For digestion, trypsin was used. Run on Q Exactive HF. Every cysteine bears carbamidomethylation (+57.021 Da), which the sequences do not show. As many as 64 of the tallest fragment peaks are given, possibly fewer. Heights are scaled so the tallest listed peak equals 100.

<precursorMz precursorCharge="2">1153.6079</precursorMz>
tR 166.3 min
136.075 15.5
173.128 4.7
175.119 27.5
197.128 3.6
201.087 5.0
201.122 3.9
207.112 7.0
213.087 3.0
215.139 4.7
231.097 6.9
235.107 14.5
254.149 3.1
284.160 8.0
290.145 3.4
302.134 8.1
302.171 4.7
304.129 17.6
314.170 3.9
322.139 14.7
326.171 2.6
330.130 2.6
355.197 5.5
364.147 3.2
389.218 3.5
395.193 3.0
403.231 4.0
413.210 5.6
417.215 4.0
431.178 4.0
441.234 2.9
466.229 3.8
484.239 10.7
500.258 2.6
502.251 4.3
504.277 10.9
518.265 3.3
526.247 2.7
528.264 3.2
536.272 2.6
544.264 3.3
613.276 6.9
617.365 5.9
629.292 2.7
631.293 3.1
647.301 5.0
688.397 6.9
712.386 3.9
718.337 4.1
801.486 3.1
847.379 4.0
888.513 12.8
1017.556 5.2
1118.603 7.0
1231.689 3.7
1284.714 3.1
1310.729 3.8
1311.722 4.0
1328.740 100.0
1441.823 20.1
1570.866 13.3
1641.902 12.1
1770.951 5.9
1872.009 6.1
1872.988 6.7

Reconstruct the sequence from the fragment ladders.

For the precursor at m/z 1153.6079 in charge state 2+, the neutral mass is 2305.201 Da.

y series | from C-terminus | start H2O + H+ (19.018):
y1 175.119: +156.101 = R
y2 290.145: +115.026 = D
y3 403.231: +113.086 = L/I
y4 504.277: +101.046 = T
y5 617.365: +113.088 = L/I
y6 688.397: +71.032 = A
y7 801.486: +113.089 = L/I
y8 888.513: +87.027 = S
y9 1017.556: +129.043 = E
y10 1118.603: +101.047 = T
y11 1231.689: +113.086 = L/I
y12 1328.740: +97.051 = P
y13 1441.823: +113.083 = L/I
y14 1570.866: +129.043 = E
y15 1641.902: +71.036 = A
y16 1770.951: +129.049 = E
y17 1872.009: +101.058 = T
Subtract the last y ion from the whole peptide (MH+): 434.20 = a gap (residues unknown)

From the N-terminus, the b series, with one proton (1.007) as its origin:
b2 235.107: +234.100 = a gap that fits A + Y, or F + S, or H + P (order open)
b3 322.139: +87.032 = S
b5 536.272: +214.133 = a gap that fits L/I + T (order open)

Across the two ladders, b 322.139 to the complement of y 1872.009: 113.07 = L/I

Partial sequence: (234.100 Da)SLTEAELPLTESLALTLDR. Each L may be isoleucine.

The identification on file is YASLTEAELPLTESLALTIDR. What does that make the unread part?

- YA: calculated 234.100, observed 234.100
Total: 2305.205 Da calculated, 2305.201 Da from the precursor.

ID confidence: 0.99
Peak assignments:
| m/z | ion |
|---|---|
| 175.12 | y1 +R |
| 290.15 | y2 +D |
| 403.23 | y3 +I |
| 504.28 | y4 +T |
| 617.37 | y5 +L |
| 688.40 | y6 +A |
| 801.49 | y7 +L |
| 888.51 | y8 +S |
| 1017.56 | y9 +E |
| 1118.60 | y10 +T |
| 1231.69 | y11 +L |
| 1328.74 | y12 +P |
| 1441.82 | y13 +L |
| 1570.87 | y14 +E |
| 1641.90 | y15 +A |
| 1770.95 | y16 +E |
| 1872.01 | y17 +T |
| 235.11 | b2 +YA |
| 322.14 | b3 +S |
| 536.27 | b5 +LT |
| 1310.73 | y12-H2O |
| 1311.72 | y12-NH3 |
| 304.13 | b3-H2O |
| 417.22 | b4-H2O |
| 518.27 | b5-H2O |
| 647.30 | b6-H2O |
| 718.34 | b7-H2O |
| 847.38 | b8-H2O |
| 207.11 | a2 |
| 173.13 | int. SL-CO |
| 197.13 | int. LT-H2O |
| 201.09 | int. EA |
| 201.12 | int. SL |
| 213.09 | int. TE-H2O |
| 215.14 | int. LT |
| 231.10 | int. TE |
| 284.16 | int. SLT-H2O |
| 302.13 | int. TEA |
| 302.17 | int. SLT |
| 314.17 | int. AEL |
| 330.13 | int. EAE |
| 431.18 | int. TEAE |
| 441.23 | int. PLTE |
| 528.26 | int. PLTES |
| 136.08 | immonium Y |